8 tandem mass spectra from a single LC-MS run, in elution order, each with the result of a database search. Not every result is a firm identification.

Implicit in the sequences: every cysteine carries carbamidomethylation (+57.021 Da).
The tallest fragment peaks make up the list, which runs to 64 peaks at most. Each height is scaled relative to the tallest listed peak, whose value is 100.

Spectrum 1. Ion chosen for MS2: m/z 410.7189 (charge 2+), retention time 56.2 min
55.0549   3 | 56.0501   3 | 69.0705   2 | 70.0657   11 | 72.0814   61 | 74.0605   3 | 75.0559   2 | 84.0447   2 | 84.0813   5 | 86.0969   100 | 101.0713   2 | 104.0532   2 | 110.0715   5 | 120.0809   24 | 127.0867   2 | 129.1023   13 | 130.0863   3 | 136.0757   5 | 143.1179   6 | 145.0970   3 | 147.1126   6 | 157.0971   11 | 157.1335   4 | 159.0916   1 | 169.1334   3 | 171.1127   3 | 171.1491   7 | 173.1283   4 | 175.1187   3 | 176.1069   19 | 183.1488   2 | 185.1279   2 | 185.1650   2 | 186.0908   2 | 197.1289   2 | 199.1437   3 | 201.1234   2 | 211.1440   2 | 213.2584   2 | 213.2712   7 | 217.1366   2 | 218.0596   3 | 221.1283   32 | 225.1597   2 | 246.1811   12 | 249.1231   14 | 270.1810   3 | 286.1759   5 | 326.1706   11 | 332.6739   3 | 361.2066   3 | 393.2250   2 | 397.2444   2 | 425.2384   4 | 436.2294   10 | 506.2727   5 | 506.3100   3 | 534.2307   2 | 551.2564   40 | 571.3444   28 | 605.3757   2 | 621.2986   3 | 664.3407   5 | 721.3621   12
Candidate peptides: unknown

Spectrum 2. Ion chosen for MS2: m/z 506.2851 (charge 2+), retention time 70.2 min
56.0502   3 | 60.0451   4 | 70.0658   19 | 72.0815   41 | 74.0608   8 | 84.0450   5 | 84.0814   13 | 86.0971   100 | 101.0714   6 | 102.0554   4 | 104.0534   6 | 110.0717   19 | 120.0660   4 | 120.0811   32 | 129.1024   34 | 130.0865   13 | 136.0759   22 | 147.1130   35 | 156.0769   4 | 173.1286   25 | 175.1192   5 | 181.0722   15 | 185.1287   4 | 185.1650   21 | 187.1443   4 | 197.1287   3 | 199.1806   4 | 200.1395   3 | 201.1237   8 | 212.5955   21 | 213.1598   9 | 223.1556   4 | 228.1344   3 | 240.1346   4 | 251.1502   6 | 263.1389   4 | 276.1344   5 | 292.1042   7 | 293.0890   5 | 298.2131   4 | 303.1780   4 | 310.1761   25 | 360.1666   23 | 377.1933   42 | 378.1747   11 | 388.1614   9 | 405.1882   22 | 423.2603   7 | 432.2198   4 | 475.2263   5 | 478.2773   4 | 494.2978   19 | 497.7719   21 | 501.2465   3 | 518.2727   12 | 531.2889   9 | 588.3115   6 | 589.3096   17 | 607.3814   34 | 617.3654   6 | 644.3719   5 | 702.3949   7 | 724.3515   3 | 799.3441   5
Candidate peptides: no reliable match

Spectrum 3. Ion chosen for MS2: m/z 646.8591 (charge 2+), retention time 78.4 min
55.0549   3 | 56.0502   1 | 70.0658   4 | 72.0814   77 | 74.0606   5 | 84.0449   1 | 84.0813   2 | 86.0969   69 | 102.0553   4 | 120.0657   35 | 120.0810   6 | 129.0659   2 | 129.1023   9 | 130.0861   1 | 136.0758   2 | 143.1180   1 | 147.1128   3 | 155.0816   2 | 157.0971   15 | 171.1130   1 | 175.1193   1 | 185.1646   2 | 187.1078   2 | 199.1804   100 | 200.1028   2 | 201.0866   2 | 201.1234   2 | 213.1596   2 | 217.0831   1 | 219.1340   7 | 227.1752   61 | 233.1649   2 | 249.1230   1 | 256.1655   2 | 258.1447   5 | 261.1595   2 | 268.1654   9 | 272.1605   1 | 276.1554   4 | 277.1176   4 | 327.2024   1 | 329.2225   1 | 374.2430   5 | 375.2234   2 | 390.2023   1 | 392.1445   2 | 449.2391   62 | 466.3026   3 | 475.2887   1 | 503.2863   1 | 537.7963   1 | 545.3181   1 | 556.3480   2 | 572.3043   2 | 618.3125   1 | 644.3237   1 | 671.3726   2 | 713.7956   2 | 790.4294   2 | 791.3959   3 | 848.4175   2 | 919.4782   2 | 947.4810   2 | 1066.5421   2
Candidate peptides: none found

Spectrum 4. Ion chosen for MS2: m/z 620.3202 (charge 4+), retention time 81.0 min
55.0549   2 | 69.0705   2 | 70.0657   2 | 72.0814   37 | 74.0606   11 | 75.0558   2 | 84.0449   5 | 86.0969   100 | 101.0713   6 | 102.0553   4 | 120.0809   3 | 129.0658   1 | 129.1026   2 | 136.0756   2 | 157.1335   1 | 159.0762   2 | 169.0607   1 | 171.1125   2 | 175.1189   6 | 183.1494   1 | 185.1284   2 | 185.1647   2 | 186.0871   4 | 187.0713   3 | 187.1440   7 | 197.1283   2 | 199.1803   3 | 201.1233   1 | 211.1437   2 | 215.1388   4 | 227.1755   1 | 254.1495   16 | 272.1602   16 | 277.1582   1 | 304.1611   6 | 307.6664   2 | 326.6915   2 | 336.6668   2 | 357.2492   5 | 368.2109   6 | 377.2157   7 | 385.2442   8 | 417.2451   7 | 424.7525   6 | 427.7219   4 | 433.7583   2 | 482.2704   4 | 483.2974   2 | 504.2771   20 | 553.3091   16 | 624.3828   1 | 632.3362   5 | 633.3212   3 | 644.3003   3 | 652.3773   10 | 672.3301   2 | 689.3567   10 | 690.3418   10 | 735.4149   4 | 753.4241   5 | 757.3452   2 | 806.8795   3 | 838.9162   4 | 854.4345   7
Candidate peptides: no peptide assigned

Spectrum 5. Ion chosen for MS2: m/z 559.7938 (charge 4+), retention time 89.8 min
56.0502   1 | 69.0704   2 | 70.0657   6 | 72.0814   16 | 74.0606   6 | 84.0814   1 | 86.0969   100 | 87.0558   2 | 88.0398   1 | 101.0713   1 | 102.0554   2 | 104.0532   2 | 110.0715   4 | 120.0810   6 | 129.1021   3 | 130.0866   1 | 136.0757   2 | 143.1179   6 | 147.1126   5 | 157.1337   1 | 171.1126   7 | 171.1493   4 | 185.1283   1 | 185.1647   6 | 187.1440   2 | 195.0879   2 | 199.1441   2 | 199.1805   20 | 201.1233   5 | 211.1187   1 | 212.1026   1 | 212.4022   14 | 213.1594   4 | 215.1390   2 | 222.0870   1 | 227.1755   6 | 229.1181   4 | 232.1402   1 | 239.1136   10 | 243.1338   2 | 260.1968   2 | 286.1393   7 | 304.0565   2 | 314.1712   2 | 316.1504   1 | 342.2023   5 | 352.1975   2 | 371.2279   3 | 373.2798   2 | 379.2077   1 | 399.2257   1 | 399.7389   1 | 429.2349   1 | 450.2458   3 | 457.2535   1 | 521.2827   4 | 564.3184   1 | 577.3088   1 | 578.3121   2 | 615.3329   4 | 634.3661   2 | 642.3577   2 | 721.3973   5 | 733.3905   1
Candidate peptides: unknown

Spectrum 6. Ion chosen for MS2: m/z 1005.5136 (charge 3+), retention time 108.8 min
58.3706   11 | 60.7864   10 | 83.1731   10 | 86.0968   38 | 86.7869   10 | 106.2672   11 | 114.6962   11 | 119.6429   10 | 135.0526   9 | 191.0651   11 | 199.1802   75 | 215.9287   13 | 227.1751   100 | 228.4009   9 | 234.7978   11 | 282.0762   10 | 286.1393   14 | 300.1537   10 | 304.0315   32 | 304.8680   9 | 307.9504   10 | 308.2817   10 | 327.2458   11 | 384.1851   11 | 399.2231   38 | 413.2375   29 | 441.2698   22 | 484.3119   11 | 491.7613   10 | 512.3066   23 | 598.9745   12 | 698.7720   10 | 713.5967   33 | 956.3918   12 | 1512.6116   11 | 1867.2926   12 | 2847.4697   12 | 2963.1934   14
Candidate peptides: no peptide assigned

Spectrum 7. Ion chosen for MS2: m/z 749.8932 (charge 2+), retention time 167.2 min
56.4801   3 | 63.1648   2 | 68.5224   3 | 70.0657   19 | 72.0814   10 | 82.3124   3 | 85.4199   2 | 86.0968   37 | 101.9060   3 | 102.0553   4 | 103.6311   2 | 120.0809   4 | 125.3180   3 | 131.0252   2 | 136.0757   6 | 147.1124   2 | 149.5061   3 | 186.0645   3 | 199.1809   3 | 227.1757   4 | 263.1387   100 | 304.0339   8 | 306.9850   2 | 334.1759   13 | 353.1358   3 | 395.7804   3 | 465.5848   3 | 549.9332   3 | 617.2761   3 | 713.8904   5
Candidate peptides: unidentified

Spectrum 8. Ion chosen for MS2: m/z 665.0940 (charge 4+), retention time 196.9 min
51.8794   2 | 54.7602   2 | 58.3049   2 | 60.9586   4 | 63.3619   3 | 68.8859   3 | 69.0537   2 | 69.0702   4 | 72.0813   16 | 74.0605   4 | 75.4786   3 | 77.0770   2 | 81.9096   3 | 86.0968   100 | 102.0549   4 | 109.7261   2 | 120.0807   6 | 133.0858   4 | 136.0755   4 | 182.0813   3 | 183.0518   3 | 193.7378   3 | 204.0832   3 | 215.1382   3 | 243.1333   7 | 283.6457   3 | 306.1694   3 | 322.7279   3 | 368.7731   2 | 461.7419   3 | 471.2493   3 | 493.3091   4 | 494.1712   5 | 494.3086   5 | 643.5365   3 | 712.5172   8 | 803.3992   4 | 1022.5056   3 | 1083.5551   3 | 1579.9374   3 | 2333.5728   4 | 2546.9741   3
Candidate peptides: not identified

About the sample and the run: The sample was sourced from Cryptococcus neoformans VNI. Proteolytic enzyme: trypsin. Instrument: Q Exactive HF.